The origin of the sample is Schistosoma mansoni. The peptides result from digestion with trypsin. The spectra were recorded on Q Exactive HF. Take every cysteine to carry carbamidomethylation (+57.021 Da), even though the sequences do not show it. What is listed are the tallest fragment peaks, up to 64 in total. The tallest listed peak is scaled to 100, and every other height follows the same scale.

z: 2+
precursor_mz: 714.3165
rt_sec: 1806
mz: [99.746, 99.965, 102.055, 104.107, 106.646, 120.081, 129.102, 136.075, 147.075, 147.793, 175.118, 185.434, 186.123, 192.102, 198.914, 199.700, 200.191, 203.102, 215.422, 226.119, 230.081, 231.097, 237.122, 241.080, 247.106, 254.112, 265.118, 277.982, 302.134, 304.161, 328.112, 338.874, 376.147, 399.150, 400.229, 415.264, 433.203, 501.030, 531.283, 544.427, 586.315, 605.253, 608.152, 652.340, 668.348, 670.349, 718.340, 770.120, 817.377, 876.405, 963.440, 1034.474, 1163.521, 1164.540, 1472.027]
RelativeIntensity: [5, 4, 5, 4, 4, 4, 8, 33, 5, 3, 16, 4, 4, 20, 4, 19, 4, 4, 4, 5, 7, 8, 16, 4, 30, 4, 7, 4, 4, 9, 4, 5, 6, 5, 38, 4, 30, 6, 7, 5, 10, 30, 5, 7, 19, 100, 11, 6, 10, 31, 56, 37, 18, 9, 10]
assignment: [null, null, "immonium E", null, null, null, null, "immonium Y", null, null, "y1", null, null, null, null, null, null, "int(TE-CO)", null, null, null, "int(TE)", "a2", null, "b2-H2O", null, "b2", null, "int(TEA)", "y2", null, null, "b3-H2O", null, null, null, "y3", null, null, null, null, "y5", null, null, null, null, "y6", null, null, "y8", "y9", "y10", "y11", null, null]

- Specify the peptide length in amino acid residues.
  It contains 13 residues.

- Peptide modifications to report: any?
  Yes, the peptide bears deamidation on N10.

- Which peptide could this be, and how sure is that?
  1. YTEASGTLGN[Deamidated]EER (very strong)